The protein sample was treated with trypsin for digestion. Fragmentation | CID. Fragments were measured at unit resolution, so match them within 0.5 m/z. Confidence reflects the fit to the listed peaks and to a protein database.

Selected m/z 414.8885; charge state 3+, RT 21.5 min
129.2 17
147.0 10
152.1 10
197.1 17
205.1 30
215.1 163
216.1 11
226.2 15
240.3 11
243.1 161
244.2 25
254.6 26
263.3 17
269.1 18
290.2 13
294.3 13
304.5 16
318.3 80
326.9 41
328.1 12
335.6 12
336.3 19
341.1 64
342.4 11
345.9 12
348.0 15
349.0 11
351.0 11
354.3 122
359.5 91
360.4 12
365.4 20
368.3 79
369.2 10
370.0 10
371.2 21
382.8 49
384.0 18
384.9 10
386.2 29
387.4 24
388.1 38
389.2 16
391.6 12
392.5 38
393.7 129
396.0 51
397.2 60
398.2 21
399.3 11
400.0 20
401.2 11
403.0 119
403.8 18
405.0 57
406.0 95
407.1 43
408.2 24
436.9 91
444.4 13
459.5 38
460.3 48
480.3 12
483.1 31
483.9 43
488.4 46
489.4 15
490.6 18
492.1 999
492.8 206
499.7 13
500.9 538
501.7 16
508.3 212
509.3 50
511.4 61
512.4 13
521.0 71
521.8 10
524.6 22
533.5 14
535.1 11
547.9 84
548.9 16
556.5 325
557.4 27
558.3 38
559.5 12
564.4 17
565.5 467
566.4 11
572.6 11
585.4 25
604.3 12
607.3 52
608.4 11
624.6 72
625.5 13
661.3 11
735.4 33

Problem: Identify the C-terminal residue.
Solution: K (lysine).

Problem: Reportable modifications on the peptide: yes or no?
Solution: Yes (oxidation on M9).

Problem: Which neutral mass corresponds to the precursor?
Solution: Take the m/z, subtract 1.00728, multiply what remains by 3, and you get 1241.644 Da.

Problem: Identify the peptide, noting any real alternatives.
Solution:
  LEQHQVTLM[Oxidation]K - 99%

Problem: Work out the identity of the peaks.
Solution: 607.3 is y5, 436.9 is y7^2, 500.9 is y8^2, 565.5 is y9^2, 243.1 is b2, 371.2 is b3, 556.5 is y9-H2O^2, 354.3 is b3-NH3, 215.1 is a2, 359.5 is b6-H2O^2 or y6-H2O^2, 508.3 is y4 or b4, 608.4 is y5 isotope

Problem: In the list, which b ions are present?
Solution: b2 and b3.

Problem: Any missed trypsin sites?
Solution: Zero missed sites.

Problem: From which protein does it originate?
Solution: Uncharacterized conserved protein YaaN involved in tellurite resistance (SAMN02745229_02829, A0A1M5ZYL4, Butyrivibrio fibrisolvens), residues 159 to 168.